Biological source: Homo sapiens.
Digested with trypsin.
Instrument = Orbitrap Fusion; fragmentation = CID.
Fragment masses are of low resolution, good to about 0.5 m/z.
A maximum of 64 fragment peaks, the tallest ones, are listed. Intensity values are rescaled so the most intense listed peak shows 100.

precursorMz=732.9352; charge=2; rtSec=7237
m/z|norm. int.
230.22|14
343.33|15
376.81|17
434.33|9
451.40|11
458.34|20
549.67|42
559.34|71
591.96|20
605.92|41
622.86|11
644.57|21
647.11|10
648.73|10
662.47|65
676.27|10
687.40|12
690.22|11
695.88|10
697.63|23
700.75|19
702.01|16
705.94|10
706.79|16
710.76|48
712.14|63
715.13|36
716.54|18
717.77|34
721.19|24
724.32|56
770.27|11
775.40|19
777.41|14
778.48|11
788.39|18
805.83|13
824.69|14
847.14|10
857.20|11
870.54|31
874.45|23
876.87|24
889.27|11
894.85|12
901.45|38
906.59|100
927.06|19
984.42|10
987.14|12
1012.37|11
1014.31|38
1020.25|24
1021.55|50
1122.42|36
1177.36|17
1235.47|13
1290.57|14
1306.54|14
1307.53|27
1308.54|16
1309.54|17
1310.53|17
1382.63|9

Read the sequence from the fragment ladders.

A precursor at m/z 732.9352 with charge 2+ means a neutral mass of 1463.856 Da.

Reading from the C-terminal end, the y series starts at water plus a proton (19.018):
y? 451.40: +432.38 = an unread stretch
y? 906.59: +455.19 = an unread stretch
y? 1021.55: +114.96 = D
y? 1122.42: +100.87 = T
Step from the last y ion to MH+: 342.44 = L/I with the terminal +229.16

The b-ion series, read from the N-terminus, with a start of 1.007 (one proton):
b1 343.33: +342.32 = L/I with the terminal +229.16
b3 559.34: +216.01 = a gap, perhaps D + T, or E + S
b4 687.40: +128.06 = Q
b5 788.39: +100.99 = T
b6 901.45: +113.06 = L/I
b? 1290.57: +389.12 = an unread stretch
Mass difference, last b ion to MH+ minus H2O: 156.28 = R

Across the two ladders, b 901.45 to the complement of y 451.40: 113.02 = L/I
Across the two ladders, b 1290.57 to the complement of y 451.40: 276.10 = a gap, perhaps E + F, or E + M(+15.99), or L/I + Y

What the steps support is [TMT6plex]-LTDQTLL<gap 276.10>R; they leave the rest open. I and L are not distinguished.

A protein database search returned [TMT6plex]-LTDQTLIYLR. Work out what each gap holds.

YL accounts for the 276.10 gap (calc. 276.147).
Peptide mass: 1463.855 Da (calculated).

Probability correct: 0.99
Fragment ions: b1+ = 343.33; y3+ = 451.40; b3+ = 559.34; b4+ = 687.40; p-H2O++ = 724.32; b5-H2O+ = 770.27; b5+ = 788.39; b6+ = 901.45; y7+ = 906.59; y8+ = 1021.55; y9+ = 1122.42; b9+ = 1290.57